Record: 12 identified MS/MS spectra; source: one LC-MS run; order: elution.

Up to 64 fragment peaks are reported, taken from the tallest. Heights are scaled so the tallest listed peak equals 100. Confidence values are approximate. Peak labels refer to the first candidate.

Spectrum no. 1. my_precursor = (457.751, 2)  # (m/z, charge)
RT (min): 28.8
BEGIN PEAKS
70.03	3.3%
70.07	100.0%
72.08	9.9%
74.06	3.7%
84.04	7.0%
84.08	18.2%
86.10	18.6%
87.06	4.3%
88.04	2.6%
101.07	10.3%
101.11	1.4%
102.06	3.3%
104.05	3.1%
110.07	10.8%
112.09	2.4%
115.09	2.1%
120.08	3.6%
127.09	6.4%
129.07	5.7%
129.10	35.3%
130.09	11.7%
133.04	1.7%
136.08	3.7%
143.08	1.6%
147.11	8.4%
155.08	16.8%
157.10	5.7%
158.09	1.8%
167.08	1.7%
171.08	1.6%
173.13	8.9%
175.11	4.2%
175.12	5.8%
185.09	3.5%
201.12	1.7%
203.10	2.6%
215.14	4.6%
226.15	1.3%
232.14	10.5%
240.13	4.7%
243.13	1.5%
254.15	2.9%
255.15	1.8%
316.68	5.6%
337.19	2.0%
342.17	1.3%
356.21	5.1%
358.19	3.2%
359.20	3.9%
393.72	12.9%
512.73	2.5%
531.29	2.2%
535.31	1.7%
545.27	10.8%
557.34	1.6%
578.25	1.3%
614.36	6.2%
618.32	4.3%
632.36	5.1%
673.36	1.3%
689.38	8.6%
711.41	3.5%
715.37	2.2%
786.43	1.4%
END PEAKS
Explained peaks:
70.07  imm(P)
129.10  y1-H2O
86.10  imm(L/I)
84.08  imm(K-NH3)
155.08  internal PG
393.72  y8 2+
130.09  y1-NH3
101.07  a2
173.13  internal SL-CO
689.38  y7
147.11  y1
127.09  internal PG-CO
157.10  internal PS-CO
129.07  b2
316.68  y6 2+
632.36  y6
74.06  imm(T)
185.09  internal PS
167.08  internal PS-H2O
535.31  y5
201.12  internal SL
101.11  imm(K)
786.43  y8
Match: GAPGPSTSLK
Assignment confidence: almost certain
Could also be: -
Neutral mass: 913.487 Da
Likely interfering peptide: TTPGVVSPR [z=2] - y1 175.12, b2 203.10, y3 359.20, y5 557.34, y6 614.36, y7 711.41

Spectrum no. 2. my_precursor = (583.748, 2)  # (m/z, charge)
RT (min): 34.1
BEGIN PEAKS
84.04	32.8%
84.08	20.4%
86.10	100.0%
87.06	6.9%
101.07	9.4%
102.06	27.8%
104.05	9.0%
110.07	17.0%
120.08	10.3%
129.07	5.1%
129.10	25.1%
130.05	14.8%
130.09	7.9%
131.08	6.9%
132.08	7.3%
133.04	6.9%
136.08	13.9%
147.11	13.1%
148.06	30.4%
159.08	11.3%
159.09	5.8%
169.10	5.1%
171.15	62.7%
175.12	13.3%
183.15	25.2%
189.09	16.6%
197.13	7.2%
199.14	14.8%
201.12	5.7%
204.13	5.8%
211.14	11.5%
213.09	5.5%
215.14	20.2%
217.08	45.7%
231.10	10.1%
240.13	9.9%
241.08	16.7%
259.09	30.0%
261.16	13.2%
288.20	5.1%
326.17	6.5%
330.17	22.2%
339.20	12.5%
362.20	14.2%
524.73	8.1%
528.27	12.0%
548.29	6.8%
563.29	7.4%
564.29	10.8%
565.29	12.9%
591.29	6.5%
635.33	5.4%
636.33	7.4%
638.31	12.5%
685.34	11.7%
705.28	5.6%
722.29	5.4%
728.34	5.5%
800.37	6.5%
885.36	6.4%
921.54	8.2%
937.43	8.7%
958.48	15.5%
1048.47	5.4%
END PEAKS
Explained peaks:
86.10  imm(L/I)
217.08  b2
84.04  imm(E-H2O)
148.06  y1
259.09  y2-H2O
102.06  imm(E)
330.17  b3
189.09  a2
130.05  y1-H2O
133.04  imm(C(cam))
Match: SELLGC(cam)TEEE
Assignment confidence: highly likely
Could also be: -
Neutral mass: 1165.481 Da

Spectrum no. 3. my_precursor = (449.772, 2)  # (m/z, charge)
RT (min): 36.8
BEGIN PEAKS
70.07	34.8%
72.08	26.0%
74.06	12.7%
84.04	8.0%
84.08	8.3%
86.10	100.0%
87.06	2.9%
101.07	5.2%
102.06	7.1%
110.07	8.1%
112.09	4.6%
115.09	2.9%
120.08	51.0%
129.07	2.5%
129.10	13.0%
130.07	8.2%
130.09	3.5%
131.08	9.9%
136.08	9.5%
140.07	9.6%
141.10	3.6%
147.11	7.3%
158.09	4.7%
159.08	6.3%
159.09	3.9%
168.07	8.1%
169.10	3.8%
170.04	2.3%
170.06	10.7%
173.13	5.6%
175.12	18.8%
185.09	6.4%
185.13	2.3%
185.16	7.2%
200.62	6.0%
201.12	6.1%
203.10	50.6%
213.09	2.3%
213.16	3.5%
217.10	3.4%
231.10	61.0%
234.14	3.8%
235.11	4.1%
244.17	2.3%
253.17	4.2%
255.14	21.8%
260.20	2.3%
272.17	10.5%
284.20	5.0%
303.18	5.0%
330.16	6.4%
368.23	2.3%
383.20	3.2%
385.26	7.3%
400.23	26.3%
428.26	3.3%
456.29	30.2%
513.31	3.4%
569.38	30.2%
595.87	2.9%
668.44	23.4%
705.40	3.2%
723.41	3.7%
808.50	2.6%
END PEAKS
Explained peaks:
86.10  imm(L/I)
231.10  b2
203.10  a2
70.07  imm(P)
569.38  y5
456.29  y4
72.08  imm(V)
668.44  y6
255.14  y2-NH3
175.12  y1
74.06  a1
272.17  y2
84.04  imm(E-H2O)
385.26  y3
185.16  internal VL-CO
102.06  imm(E)
330.16  b3
284.20  internal VLA
158.09  y1-NH3
112.09  imm(R-NH3)
213.16  internal VL
368.23  y3-NH3
185.13  internal LA
213.09  b2-H2O
Match: TEVLALPR
Assignment confidence: highly likely
Could also be: -
Neutral mass: 897.529 Da

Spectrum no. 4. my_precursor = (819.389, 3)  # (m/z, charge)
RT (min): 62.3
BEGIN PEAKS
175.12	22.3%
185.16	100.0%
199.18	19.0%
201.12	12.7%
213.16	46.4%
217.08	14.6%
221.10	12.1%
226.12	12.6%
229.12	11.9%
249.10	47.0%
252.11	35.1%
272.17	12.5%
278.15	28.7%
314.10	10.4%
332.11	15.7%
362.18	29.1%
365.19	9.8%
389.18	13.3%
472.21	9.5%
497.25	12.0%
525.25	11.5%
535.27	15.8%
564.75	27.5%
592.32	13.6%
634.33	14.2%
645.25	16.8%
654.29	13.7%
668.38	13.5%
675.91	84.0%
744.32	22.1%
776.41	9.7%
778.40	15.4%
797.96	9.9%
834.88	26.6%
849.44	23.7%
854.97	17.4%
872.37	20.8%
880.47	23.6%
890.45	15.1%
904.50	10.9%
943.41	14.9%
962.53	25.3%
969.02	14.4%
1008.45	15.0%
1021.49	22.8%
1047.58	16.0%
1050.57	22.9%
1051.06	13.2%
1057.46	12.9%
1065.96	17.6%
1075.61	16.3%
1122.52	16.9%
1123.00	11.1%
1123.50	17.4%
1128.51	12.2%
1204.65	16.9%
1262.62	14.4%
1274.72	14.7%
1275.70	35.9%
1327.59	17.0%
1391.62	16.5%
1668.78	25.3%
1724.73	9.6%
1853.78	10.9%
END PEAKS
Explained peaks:
185.16  a2
213.16  b2
278.15  y2
834.88  y13 2+
1668.78  y13
1065.96  y17 2+
1122.52  y18 2+
332.11  internal DSE
1008.45  y16 2+
634.33  y5
389.18  y3-H2O
1057.46  y17-NH3 2+
314.10  internal DSE-H2O
Match: VIIDSEMPLTDREYC(cam)NLEMK
Assignment confidence: highly likely
Could also be: -
Neutral mass: 2455.145 Da

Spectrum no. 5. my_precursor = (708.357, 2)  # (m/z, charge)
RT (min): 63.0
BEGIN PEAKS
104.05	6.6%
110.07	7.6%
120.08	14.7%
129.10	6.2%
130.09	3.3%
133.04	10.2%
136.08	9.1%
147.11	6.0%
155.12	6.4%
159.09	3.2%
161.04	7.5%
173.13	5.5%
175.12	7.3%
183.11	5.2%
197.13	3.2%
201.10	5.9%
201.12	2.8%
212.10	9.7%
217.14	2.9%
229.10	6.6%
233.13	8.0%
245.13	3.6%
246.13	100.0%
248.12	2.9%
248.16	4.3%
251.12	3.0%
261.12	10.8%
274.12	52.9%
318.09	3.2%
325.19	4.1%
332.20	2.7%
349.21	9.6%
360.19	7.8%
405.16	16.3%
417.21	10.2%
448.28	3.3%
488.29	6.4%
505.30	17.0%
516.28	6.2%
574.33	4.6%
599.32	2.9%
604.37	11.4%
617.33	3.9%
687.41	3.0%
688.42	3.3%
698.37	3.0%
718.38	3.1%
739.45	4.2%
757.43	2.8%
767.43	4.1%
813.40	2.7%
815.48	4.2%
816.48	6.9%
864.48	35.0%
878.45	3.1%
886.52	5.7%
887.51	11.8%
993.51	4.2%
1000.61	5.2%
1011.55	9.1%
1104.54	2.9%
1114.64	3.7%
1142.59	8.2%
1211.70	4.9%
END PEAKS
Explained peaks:
246.13  a2
274.12  b2
864.48  y8
505.30  y5
405.16  b3
120.08  imm(F)
604.37  y6
261.12  internal PY
133.04  a1
417.21  internal PYVG
349.21  y3
136.08  imm(Y)
1011.55  y9
1142.59  y10
233.13  internal PY-CO
360.19  internal PYV
104.05  imm(M)
129.10  y1-H2O
516.28  internal PYVGV
147.11  y1
173.13  internal VT-CO
183.11  internal VT-H2O
248.16  y2
767.43  y7
245.13  internal IM
448.28  y4
130.09  y1-NH3
217.14  internal IM-CO
201.12  internal VT
Match: C(cam)IMFPYVGVTTK
Assignment confidence: almost certain
Could also be: -
Neutral mass: 1414.699 Da

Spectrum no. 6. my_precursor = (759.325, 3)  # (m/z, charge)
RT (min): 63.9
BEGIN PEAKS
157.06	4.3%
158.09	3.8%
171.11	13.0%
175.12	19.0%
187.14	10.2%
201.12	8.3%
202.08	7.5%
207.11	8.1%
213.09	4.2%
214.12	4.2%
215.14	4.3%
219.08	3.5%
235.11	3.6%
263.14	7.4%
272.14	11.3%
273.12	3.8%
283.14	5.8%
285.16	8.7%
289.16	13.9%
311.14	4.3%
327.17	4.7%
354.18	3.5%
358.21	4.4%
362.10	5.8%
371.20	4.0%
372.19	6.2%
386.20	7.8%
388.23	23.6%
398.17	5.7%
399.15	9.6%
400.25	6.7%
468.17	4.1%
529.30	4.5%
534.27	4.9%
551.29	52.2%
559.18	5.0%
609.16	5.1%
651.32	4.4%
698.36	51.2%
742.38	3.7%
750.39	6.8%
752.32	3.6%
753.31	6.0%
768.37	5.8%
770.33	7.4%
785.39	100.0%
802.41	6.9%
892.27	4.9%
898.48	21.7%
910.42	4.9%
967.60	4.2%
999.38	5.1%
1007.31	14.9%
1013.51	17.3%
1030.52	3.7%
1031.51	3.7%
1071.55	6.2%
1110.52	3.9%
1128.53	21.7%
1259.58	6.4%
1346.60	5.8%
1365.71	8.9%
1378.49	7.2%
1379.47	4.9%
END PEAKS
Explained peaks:
785.39  y6
551.29  y4
698.36  y5
388.23  y3
898.48  y7
1128.53  y9
175.12  y1
1013.51  y8
289.16  y2
171.11  b2
272.14  y2-NH3
399.15  internal PDGE
285.16  b3
201.12  internal LS
207.11  internal SF-CO
202.08  internal NS
770.33  b8
263.14  internal YV
1378.49  b13
1259.58  y10
372.19  b4
753.31  b8-NH3
1346.60  y11
768.37  y6-NH3
362.10  internal MDD
283.14  internal FY-CO
398.17  internal SFY
999.38  b10-H2O
559.18  internal PDGEC(cam)
534.27  y4-NH3
311.14  internal FY
213.09  internal PD
214.12  internal VN
371.20  y3-NH3
1110.52  y9-H2O
158.09  y1-NH3
235.11  internal SF
752.32  b8-H2O
219.08  internal SM
354.18  b4-H2O
Match: AVNSPDGEC(cam)SMDDLSFYVNR
Assignment confidence: almost certain
Could also be: -
Neutral mass: 2274.953 Da

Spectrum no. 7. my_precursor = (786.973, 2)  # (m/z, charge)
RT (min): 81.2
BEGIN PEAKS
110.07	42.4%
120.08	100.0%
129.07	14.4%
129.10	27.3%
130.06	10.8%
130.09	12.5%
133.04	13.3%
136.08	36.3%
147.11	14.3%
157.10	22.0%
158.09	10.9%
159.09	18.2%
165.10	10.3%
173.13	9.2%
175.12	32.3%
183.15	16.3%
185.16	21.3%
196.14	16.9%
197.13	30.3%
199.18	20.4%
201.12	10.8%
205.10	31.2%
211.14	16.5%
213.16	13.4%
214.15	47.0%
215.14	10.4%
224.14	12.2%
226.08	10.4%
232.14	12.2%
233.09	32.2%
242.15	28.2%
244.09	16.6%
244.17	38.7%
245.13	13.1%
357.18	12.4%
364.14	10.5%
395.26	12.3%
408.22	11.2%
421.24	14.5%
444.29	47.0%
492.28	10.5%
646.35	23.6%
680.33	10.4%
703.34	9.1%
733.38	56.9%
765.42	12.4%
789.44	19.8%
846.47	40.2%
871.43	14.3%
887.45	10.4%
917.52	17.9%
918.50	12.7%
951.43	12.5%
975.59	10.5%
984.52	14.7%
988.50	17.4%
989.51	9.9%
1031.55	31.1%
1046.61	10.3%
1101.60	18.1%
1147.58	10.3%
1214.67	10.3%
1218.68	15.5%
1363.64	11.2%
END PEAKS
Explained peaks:
214.15  a2
244.17  y2
136.08  imm(Y)
242.15  b2
129.10  y1-H2O
147.11  y1
130.09  y1-NH3
224.14  b2-H2O
975.59  y9
Match: QILTAAVLYGVSLPK
Assignment confidence: highly likely
Could also be: -
Neutral mass: 1571.931 Da
Likely interfering peptide: TMMAC(cam)GGSIQTSVNALSSDVLGR [z=3] - y1 175.12, y2 232.14, b2 233.09, b3 364.14, y4 444.29, y6 646.35, y7 733.38, y8 846.47, y10 1031.55

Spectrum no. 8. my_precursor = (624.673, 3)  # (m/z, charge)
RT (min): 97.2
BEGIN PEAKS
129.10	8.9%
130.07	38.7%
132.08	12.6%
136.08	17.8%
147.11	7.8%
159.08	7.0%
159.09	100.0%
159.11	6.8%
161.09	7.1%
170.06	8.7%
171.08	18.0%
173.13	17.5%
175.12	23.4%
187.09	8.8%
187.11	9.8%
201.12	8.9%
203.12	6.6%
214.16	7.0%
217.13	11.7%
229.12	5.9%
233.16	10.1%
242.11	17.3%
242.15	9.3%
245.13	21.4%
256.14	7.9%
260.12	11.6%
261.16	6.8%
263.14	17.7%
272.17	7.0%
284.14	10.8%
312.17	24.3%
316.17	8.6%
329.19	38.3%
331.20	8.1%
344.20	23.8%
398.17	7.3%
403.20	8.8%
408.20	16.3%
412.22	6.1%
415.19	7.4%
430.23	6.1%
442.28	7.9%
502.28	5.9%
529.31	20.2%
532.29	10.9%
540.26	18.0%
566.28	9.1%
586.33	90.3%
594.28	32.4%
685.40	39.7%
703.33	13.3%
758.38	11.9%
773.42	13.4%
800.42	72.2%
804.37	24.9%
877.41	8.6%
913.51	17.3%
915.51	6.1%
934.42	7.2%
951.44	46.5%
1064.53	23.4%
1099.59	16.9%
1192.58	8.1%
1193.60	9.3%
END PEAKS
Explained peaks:
159.09  imm(W)
586.33  y6
800.42  y8
685.40  y7
329.19  y3
312.17  y3-NH3
344.20  internal PFV
175.12  y1
245.13  internal PF
529.31  y5
171.08  b2-H2O
173.13  internal SI-CO
913.51  y9
242.11  b3-H2O
1099.59  y10
773.42  b8
758.38  internal PFVWLD
217.13  internal PF-CO
260.12  b3
242.15  internal AVA
201.12  internal SI
316.17  internal APF
442.28  y4
161.09  a2
159.08  internal SA
430.23  b5
412.22  b5-H2O
229.12  internal LD
Match: TSAVAPFVWLDVGSIPGR
Assignment confidence: almost certain
Could also be: -
Neutral mass: 1870.997 Da

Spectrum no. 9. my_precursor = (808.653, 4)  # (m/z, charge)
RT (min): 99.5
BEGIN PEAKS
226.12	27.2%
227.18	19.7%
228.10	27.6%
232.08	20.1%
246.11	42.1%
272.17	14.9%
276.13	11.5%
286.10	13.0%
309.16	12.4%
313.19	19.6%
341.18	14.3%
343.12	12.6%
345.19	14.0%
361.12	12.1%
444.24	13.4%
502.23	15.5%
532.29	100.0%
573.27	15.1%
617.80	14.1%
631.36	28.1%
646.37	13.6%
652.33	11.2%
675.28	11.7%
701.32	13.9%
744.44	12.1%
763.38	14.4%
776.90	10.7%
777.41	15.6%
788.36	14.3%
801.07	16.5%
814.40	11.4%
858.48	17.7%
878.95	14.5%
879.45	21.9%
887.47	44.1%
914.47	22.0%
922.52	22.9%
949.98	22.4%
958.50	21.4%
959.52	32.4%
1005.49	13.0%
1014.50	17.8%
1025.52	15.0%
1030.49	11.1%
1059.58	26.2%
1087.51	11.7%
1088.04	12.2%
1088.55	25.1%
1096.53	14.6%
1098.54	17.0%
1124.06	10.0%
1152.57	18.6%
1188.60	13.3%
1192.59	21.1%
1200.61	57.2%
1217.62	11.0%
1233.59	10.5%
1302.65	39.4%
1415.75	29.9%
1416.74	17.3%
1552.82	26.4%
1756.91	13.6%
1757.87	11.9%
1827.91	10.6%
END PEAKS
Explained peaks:
1200.61  y21 2+
246.11  b3
1302.65  y10
1415.75  y11
228.10  b3-H2O
226.12  internal PGA
1552.82  y12
1059.58  y8
1088.55  y18 2+ M+1
922.52  y7
949.98  y16 2+
914.47  y15 2+
879.45  y14 2+ M+1
1014.50  y17 2+
502.23  internal PGAFE
573.27  internal PGAFEA
878.95  y14 2+
341.18  b4-H2O
701.32  b8-H2O
1756.91  y14
646.37  y5
1188.60  y9
1005.49  y17-H2O 2+
1088.04  y18 2+
276.13  internal GAF
814.40  b9-H2O
776.90  y12 2+
1827.91  y15
Match: SGTIGSSELPGAFEAAGFHLNEHLYNMIIR
Assignment confidence: highly likely
Could also be: -
Neutral mass: 3230.583 Da

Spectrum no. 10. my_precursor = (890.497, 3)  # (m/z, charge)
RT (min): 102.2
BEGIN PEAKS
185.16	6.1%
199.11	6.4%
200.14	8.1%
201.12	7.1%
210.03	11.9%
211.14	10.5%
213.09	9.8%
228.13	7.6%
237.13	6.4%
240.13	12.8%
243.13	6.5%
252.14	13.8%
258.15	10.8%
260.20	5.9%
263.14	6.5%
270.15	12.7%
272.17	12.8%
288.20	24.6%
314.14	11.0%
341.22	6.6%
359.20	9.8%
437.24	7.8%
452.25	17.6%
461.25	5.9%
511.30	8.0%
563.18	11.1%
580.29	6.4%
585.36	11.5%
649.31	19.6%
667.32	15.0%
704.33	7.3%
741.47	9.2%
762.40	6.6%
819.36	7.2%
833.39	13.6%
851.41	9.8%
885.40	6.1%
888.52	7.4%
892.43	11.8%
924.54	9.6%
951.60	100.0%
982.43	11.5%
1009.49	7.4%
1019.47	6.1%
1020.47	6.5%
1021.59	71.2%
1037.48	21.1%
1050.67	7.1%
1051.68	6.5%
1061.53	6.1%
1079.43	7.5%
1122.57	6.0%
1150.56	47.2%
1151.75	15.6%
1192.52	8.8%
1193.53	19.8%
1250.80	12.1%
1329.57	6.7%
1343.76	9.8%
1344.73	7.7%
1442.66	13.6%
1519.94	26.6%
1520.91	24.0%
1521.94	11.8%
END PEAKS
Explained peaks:
951.60  y9
1150.56  b10
1519.94  y15
1037.48  b9
649.31  b6-H2O
667.32  b6
252.14  internal PTA-H2O
833.39  b8-H2O
270.15  internal PTA
1250.80  y12
851.41  b8
359.20  y3
741.47  y7
228.13  y4-NH3 2+
1009.49  a9
1050.67  y10
1020.47  b9-NH3
237.13  b2
580.29  b5
1019.47  b9-H2O
1122.57  a10
Match: HVNTQSPSWIPTAVTVPLGLVLPSR
Assignment confidence: highly likely
Could also be: -
Neutral mass: 2668.469 Da

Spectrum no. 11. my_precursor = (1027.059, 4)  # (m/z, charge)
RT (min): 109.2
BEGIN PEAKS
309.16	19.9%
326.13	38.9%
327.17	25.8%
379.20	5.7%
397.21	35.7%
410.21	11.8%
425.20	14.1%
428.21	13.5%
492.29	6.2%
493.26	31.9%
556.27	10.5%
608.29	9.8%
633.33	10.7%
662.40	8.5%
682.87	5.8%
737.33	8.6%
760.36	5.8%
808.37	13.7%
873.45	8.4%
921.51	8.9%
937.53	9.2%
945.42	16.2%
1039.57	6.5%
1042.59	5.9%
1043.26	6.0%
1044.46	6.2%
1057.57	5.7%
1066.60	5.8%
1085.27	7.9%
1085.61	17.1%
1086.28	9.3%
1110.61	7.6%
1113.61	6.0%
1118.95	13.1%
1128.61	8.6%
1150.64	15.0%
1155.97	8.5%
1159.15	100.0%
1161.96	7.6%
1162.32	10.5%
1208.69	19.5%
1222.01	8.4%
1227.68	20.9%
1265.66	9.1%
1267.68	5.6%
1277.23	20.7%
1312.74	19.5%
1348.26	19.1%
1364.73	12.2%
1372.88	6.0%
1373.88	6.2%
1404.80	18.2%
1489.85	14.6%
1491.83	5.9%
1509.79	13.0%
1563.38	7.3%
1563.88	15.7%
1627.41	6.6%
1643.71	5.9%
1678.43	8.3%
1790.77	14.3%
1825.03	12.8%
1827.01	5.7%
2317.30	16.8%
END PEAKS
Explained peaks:
1159.15  y22 2+
326.13  b3
397.21  a4
493.26  y5
327.17  internal PTQ
1227.68  y36 3+
1277.23  y24 2+
309.16  internal PTQ-H2O
1208.69  y23 2+
1312.74  y25 2+
1348.26  y26 2+
1404.80  y27 2+
1085.61  y32 3+ M+1
2317.30  y22
945.42  y9
1563.88  y30 2+ M+1
1150.64  y22-NH3 2+
1489.85  y29 2+
425.20  b4
808.37  y8
428.21  internal PTQT
1118.95  y33 3+
1509.79  y15
556.27  internal PTQTGA
608.29  y6
737.33  y7
1085.27  y32 3+
1110.61  y21 2+
1563.38  y30 2+
1627.41  y32 2+
1042.59  y30 3+
Match: (pyro)-QVDVPTQTGAFGILAAHVPTLQVLRPGLVVVHAEDGTTSK
Assignment confidence: highly likely
Could also be: -
Neutral mass: 4104.207 Da

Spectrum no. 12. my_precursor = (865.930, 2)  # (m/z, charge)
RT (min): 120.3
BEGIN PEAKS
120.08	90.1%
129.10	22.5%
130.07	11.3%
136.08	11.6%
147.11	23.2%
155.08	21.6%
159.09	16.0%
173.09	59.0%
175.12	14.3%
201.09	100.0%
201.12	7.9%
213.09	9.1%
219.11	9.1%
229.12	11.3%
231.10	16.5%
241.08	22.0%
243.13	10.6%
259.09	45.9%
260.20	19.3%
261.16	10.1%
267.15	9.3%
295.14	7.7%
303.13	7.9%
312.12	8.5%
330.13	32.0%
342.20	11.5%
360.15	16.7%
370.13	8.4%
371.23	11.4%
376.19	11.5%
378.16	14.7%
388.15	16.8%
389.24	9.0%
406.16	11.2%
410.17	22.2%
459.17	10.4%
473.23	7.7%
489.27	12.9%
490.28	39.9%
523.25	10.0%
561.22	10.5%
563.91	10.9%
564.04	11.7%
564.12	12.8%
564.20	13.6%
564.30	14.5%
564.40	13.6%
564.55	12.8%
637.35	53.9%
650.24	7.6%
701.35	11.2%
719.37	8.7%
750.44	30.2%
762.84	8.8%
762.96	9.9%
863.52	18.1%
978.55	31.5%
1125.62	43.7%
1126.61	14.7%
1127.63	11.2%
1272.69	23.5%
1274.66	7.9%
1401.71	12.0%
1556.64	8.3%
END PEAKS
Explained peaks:
201.09  b2
120.08  imm(F)
173.09  a2
637.35  y5
259.09  internal EE
1125.62  y9
490.28  y4
330.13  b3
978.55  y8
750.44  y6
1272.69  y10
147.11  y1
129.10  y1-H2O
410.17  internal FFD
241.08  internal EE-H2O
260.20  y2
863.52  y7
388.15  internal EEF-H2O
360.15  internal FTE-H2O
231.10  internal TE
378.16  internal FTE
489.27  internal FDII
1401.71  y11
376.19  internal FDI
342.20  internal DII
371.23  y3-H2O
229.12  internal DI
406.16  internal EEF
243.13  internal EL
459.17  b4
261.16  internal IF
523.25  internal FFDI
267.15  internal FF-CO
213.09  internal TE-H2O
389.24  y3
312.12  b3-H2O
201.12  internal DI-CO
295.14  internal FF
Match: AEEEFFDIIFTELK
Assignment confidence: almost certain
Could also be: -
Neutral mass: 1729.845 Da

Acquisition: Sample from Ovis aries. Label-free shotgun proteomics of sperm from tropically adapted hair rams classified as high or low semen freezability based on the loss of post-thaw motility. Each ram contributed two pooled sperm samples, from odd- and even-numbered collection days, each run in technical duplicate. The aim was to find proteins linked to sperm cryotolerance. Sample conditions: strain: hair sheep. The digestion used trypsin. Acquisition was done on Q Exactive Plus.